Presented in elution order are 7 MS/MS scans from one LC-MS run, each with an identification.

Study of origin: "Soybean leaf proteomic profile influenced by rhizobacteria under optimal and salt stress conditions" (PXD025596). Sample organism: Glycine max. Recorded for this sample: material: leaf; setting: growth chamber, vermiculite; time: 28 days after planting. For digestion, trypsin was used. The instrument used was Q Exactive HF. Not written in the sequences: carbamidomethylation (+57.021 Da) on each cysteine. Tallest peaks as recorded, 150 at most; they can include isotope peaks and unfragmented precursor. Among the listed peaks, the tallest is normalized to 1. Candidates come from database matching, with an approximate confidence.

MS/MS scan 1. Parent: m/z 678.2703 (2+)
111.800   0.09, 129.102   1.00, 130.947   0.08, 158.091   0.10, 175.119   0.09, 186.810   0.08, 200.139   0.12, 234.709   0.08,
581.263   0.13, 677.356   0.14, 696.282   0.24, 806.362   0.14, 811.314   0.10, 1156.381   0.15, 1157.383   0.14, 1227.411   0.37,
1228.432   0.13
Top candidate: KADDDDDEGYGR (fairly high)
Modified residues: none | Protein's organism: Glycine max | Precursor neutral mass: 1354.526 Da | Residues the ladder does not order: E8-G11
Assigned peaks: 158.091 [y1-NH3], 175.119 [y1], 200.139 [b2], 581.263 [y5], 696.282 [y6], 811.314 [y7], 1156.381 [y10], 1157.383 [y10 13C], 1227.411 [y11]

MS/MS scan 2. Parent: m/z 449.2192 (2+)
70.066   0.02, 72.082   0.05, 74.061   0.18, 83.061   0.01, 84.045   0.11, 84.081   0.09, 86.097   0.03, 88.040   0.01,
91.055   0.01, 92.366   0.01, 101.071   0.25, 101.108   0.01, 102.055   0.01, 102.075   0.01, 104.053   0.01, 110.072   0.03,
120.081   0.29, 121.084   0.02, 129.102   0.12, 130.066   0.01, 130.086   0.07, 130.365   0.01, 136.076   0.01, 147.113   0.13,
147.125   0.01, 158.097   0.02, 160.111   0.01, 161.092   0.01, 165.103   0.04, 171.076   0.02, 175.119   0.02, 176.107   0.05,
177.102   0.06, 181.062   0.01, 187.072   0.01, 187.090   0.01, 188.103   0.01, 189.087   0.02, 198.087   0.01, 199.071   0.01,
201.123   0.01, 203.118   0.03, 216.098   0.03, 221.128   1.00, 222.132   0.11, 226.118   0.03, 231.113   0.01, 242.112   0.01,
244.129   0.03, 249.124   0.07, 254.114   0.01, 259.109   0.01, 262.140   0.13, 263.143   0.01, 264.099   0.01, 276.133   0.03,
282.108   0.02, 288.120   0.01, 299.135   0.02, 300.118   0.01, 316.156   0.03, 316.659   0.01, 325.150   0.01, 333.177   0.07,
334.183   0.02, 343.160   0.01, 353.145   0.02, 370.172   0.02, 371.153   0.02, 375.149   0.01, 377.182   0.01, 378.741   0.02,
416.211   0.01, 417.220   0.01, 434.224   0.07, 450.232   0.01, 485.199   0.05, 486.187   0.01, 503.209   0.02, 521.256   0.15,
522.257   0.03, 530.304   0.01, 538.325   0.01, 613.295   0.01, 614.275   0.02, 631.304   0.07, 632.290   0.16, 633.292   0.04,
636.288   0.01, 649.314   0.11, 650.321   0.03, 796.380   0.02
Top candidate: TFQSTADK (high)
Modified residues: none | Protein's organism: Glycine max | Precursor neutral mass: 896.424 Da | Residues the ladder does not order: none
Assigned peaks: 74.061 [a1], 84.045 [immonium Q-NH3], 84.081 [immonium K-NH3], 88.040 [immonium D], 101.071 [immonium Q], 101.108 [immonium K], 102.075 [immonium Q 13C], 120.081 [immonium F], 121.084 [immonium F 13C], 129.102 [y1-H2O], 130.086 [y1-NH3], 147.113 [y1], 161.092 [internal ST-CO], 171.076 [internal ST-H2O], 187.072 [internal AD], 188.103 [internal QS-CO], 189.087 [internal ST], 198.087 [internal QS-H2O], 216.098 [internal QS], 221.128 [a2], 222.132 [a2 13C], 231.113 [b2-H2O], 244.129 [y2-H2O], 249.124 [b2], 262.140 [y2], 263.143 [y2 13C], 276.133 [internal FQ], 288.120 [internal TAD], 333.177 [y3], 334.183 [y3 13C], 375.149 [internal STAD], 377.182 [b3], 416.211 [y4-H2O], 434.224 [y4], 521.256 [y5], 522.257 [y5 13C], 631.304 [y6-H2O], 632.290 [y6-NH3], 633.292 [y6-NH3 13C], 649.314 [y6], 650.321 [y6 13C], 796.380 [y7]

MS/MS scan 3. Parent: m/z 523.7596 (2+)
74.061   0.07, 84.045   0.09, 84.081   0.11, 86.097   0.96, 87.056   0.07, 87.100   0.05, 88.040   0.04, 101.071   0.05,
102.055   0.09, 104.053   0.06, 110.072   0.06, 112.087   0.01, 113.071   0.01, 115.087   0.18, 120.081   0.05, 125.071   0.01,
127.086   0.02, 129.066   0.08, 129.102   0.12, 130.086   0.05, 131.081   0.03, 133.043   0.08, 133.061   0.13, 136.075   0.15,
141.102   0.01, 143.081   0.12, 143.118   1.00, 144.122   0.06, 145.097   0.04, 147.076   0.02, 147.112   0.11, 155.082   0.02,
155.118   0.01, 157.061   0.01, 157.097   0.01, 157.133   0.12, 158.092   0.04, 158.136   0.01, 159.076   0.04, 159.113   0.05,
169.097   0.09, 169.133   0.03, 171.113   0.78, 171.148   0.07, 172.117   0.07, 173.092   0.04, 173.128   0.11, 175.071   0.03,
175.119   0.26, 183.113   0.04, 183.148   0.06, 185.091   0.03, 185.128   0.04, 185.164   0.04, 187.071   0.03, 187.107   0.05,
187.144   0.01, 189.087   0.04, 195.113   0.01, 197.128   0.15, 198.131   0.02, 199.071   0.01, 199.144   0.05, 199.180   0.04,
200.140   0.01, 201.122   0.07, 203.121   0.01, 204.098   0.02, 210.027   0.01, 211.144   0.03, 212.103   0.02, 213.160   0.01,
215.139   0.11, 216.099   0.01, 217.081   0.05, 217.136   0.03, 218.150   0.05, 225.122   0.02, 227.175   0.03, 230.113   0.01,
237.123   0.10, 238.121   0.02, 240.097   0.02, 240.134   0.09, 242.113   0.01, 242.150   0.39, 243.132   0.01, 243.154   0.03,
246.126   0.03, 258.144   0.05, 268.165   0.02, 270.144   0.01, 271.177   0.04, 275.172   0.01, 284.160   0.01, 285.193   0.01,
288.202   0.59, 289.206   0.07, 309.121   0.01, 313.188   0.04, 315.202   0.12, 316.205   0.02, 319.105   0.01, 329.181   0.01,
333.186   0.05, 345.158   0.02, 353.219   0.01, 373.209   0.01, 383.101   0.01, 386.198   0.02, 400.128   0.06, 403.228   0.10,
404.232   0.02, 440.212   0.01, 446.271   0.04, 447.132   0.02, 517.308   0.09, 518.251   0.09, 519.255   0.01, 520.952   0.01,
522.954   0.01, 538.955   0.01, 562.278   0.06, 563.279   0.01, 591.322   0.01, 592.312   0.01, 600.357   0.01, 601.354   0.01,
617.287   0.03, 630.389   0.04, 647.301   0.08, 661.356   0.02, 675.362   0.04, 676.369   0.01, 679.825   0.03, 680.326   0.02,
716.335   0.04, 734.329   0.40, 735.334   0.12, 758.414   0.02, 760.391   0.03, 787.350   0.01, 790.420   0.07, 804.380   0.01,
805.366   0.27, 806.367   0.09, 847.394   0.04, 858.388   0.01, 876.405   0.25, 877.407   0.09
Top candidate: GLAASEDDLR (high)
Modified residues: none | Precursor neutral mass: 1045.505 Da | Residues the ladder does not order: G1-L2
Assigned peaks: 84.045 [immonium E-H2O], 86.097 [immonium L/I], 87.100 [immonium L/I 13C], 88.040 [immonium D], 102.055 [immonium E], 112.087 [immonium R-NH3], 115.087 [internal AA-CO], 131.081 [internal AS-CO], 143.081 [internal AA], 143.118 [a2], 144.122 [a2 13C], 157.133 [internal LA-CO], 158.092 [y1-NH3], 158.136 [internal LA-CO 13C], 159.076 [internal AS], 171.113 [b2], 172.117 [b2 13C], 175.119 [y1], 185.128 [internal LA], 189.087 [internal SE-CO], 199.071 [internal SE-H2O], 212.103 [internal AAS-H2O], 217.081 [internal SE], 230.113 [internal AAS], 242.150 [b3], 243.154 [b3 13C], 271.177 [y2-NH3], 285.193 [a4], 288.202 [y2], 289.206 [y2 13C], 313.188 [b4], 386.198 [y3-NH3], 403.228 [y3], 404.232 [y3 13C], 447.132 [internal SEDD], 518.251 [y4], 519.255 [y4 13C], 647.301 [y5], 734.329 [y6], 735.334 [y6 13C], 787.350 [y7-H2O], 805.366 [y7], 806.367 [y7 13C], 858.388 [y8-H2O], 876.405 [y8], 877.407 [y8 13C]
Apparently also in the isolation window: EQCLALGTR [z=2] - 333.186 [y3], 446.271 [y4], 517.308 [y5], 630.389 [y6], 790.420 [y7]

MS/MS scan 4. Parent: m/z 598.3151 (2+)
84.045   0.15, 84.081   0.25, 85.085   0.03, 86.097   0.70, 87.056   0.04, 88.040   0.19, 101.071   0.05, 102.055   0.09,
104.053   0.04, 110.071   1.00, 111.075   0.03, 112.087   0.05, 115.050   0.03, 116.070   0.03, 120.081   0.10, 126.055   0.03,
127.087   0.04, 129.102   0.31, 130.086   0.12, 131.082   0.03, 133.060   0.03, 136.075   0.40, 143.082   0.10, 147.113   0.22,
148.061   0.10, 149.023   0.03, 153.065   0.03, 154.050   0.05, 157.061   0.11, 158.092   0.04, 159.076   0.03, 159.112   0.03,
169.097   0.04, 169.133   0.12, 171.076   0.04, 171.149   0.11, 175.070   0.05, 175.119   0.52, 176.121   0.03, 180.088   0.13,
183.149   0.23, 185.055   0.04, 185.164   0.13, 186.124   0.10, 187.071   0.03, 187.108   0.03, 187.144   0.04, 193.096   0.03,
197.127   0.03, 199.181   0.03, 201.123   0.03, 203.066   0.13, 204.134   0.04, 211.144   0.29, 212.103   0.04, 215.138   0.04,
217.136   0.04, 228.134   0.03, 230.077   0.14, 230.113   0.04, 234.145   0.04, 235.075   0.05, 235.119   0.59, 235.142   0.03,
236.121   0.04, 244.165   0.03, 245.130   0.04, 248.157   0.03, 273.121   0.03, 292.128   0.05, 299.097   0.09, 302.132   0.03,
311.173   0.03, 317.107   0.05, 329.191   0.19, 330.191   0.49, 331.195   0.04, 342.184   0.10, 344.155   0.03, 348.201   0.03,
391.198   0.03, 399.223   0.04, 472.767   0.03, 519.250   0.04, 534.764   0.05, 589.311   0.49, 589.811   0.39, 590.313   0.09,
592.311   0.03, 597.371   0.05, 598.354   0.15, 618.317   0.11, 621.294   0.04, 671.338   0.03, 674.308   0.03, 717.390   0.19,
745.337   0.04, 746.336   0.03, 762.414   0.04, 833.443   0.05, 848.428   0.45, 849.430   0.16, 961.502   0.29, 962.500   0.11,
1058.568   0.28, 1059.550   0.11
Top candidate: HPLMVVGTADR (high)
Modified residues: none | Precursor neutral mass: 1194.616 Da | Residues the ladder does not order: G7-D10
Assigned peaks: 86.097 [immonium L/I], 88.040 [immonium D], 104.053 [immonium M], 110.071 [immonium H], 111.075 [immonium H 13C], 112.087 [immonium R-NH3], 131.082 [internal GT-CO], 158.092 [y1-NH3], 159.076 [internal GT], 175.119 [y1], 176.121 [y1 13C], 183.149 [internal PL-CO], 187.071 [internal AD], 211.144 [internal PL], 212.103 [internal GTA-H2O], 217.136 [internal LM-CO], 230.113 [internal GTA], 235.119 [b2], 236.121 [b2 13C], 245.130 [internal LM], 273.121 [y2-NH3], 330.191 [b3-H2O], 331.195 [b3-H2O 13C], 342.184 [internal PLM], 344.155 [y3-NH3], 348.201 [b3], 519.250 [y5], 589.311 [precursor-H2O++], 589.811 [precursor-H2O++ 13C], 590.313 [precursor-H2O++ 13C2], 618.317 [y6], 717.390 [y7], 848.428 [y8], 849.430 [y8 13C], 961.502 [y9], 962.500 [y9 13C], 1058.568 [y10]

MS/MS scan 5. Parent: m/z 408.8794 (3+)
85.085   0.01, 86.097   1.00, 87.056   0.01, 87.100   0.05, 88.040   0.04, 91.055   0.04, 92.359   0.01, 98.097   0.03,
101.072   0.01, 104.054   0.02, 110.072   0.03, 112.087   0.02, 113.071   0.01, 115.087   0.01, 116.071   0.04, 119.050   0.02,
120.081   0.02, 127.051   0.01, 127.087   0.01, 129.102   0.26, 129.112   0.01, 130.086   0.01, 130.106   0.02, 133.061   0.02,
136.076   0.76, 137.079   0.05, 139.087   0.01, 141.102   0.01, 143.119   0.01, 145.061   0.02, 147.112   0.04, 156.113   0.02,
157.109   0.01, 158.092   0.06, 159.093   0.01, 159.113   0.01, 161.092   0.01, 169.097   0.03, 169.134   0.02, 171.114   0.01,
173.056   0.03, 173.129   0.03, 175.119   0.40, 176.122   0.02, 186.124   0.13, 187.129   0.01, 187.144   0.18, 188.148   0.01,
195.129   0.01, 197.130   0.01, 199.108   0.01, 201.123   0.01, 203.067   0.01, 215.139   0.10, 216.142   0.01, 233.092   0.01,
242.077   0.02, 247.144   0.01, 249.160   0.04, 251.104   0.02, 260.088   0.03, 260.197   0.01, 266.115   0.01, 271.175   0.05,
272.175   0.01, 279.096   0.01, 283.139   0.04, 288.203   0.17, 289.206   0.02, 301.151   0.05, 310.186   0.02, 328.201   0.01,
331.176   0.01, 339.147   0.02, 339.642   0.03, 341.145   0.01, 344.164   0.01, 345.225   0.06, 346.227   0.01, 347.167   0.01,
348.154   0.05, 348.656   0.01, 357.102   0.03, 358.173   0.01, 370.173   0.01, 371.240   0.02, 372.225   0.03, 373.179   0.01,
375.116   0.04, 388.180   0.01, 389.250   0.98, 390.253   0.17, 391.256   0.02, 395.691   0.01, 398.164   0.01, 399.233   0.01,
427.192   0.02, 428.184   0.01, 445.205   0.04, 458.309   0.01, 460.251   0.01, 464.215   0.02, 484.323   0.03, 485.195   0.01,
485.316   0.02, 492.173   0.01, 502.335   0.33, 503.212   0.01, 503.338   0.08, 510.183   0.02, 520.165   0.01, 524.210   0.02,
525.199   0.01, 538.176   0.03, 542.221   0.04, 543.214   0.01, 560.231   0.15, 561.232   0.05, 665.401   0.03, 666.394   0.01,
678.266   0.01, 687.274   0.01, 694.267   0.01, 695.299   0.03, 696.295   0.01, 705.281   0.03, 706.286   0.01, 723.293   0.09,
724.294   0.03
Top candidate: GKDGSDYITLR (high)
Modified residues: none | Precursor neutral mass: 1223.616 Da | Residues the ladder does not order: G1-K2
Assigned peaks: 86.097 [immonium L/I], 87.100 [immonium L/I 13C], 88.040 [immonium D], 112.087 [immonium R-NH3], 127.051 [internal GS-H2O], 129.112 [immonium R], 136.076 [immonium Y], 137.079 [immonium Y 13C], 145.061 [internal GS], 157.109 [y1-H2O], 158.092 [y1-NH3], 169.097 [b2-NH3], 173.056 [internal DG], 175.119 [y1], 176.122 [y1 13C], 186.124 [b2], 187.129 [b2 13C], 187.144 [internal IT-CO], 188.148 [internal IT-CO 13C], 195.129 [y3++], 197.130 [internal IT-H2O], 203.067 [internal SD], 215.139 [internal IT], 216.142 [internal IT 13C], 242.077 [internal DGS-H2O], 251.104 [internal DY-CO], 260.088 [internal DGS], 271.175 [y2-NH3], 279.096 [internal DY], 283.139 [b3-H2O], 288.203 [y2], 289.206 [y2 13C], 301.151 [b3], 341.145 [b4-NH3], 358.173 [b4], 371.240 [y3-H2O], 372.225 [y3-NH3], 375.116 [internal DGSD], 388.180 [internal KDGS], 389.250 [y3], 390.253 [y3 13C], 391.256 [y3 13C2], 427.192 [b5-H2O], 445.205 [b5], 484.323 [y4-H2O], 502.335 [y4], 503.338 [y4 13C], 542.221 [b6-H2O], 560.231 [b6], 561.232 [b6 13C], 665.401 [y5], 695.299 [a7], 705.281 [b7-H2O], 706.286 [b7-H2O 13C], 723.293 [b7], 724.294 [b7 13C]

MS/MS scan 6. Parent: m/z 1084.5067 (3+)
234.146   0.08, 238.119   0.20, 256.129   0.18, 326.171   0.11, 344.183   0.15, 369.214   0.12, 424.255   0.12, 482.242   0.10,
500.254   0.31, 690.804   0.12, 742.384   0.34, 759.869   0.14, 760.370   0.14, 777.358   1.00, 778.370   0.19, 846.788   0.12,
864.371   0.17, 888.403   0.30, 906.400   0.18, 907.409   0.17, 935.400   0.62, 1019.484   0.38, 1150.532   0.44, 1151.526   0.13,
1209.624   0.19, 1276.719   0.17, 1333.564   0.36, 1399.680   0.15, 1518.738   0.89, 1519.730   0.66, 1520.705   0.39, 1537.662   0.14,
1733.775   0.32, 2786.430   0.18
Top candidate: LMDYGFHAPTMSWPVPGTLMIEPTESESK (fairly high)
Modified residues: none | Precursor neutral mass: 3250.498 Da | Residues the ladder does not order: L1-H7, P9-W13, P14-V15, P16-L19, P23-E27, S28-K29
Assigned peaks: 234.146 [y2], 238.119 [internal PGT-H2O], 256.129 [internal PGT], 369.214 [internal PGTL], 500.254 [internal PGTLM], 759.869 [y14++], 760.370 [y14++ 13C], 777.358 [y7], 864.371 [b7], 888.403 [y8-H2O], 906.400 [y8], 907.409 [a8], 935.400 [b8], 1019.484 [y9], 1150.532 [y10], 1151.526 [y10 13C], 1333.564 [b12-H2O], 1518.738 [y14], 1519.730 [y14 13C], 1537.662 [b13], 1733.775 [b15]

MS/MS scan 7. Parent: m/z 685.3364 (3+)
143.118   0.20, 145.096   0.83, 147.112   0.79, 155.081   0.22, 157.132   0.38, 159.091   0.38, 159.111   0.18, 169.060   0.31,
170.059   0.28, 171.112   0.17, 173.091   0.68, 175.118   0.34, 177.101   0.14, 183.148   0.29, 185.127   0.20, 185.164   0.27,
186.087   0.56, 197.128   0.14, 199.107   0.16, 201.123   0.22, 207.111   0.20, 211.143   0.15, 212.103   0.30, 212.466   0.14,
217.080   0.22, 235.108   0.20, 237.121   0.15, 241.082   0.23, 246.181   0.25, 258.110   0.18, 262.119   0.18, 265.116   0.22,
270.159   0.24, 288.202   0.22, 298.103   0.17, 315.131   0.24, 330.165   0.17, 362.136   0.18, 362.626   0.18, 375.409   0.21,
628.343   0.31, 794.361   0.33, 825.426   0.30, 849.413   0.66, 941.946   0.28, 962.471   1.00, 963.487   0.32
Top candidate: ATGQEYSELLHEFMTAVK (fairly high)
Modified residues: none | Protein's organism: Glycine max | Precursor neutral mass: 2052.987 Da | Residues the ladder does not order: A1-T2, G3-L10, H11-T15
Assigned peaks: 145.096 [a2], 147.112 [y1], 155.081 [b2-H2O], 159.111 [y3++], 173.091 [b2], 201.123 [y4-NH3++], 212.103 [b3-H2O], 246.181 [y2], 315.131 [internal GQE], 330.165 [internal SEL], 962.471 [y8]